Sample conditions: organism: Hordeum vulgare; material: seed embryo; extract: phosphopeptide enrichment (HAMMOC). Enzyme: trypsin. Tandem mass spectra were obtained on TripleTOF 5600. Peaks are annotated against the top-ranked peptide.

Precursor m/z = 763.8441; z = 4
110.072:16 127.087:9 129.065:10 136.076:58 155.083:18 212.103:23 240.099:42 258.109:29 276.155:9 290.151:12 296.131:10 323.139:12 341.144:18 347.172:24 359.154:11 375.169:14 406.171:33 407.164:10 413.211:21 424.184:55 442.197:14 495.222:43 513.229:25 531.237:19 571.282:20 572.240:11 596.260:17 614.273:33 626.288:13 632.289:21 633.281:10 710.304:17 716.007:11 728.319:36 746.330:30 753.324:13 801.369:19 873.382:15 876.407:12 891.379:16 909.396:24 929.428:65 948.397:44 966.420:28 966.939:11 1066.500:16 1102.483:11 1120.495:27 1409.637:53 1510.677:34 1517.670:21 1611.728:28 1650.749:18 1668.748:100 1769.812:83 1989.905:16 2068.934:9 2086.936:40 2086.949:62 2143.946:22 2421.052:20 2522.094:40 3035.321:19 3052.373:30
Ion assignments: y2 (276.155), y3 (413.211), y5 (571.282), y7 (801.369), y9 (929.428), y10 (1066.500), y13²⁺ (626.288), y15 (1409.637), y16 (1510.677), y17 (1611.728), y18 (1668.748), y19 (1769.812), y20²⁺ (966.939), y21 (1989.905), y22 (2086.936), y23 (2143.946), y26 (2421.052), y27 (2522.094), b2 (258.109), b3 (359.154), b5 (531.237), b6 (632.289), b8 (746.330), b9 (909.396), b10 (966.420), b12 (1120.495), y18-H2O (1650.749), y19-H2O²⁺ (876.407), y22-H2O (2068.934), b2-H2O (240.099), b3-H2O (341.144), b4-H2O (442.197), b5-H2O (513.229), b6-H2O (614.273), b8-H2O (728.319), b9-H2O (891.379), b10-H2O (948.397), b12-H2O (1102.483), internal-GP-CO (127.087), internal-GA (129.065), internal-GP (155.083), internal-GPG (212.103), imm. H (110.072), imm. Y (136.076)
Interpretation: EQTTATGGYGPGYTGTTGTGGAHGATEGTHEK, probability 99%
Precursor mass error: +1.0 ppm | Bonds covered: 21 of 31 | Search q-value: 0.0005 | Measured neutral mass: 3051.347 Da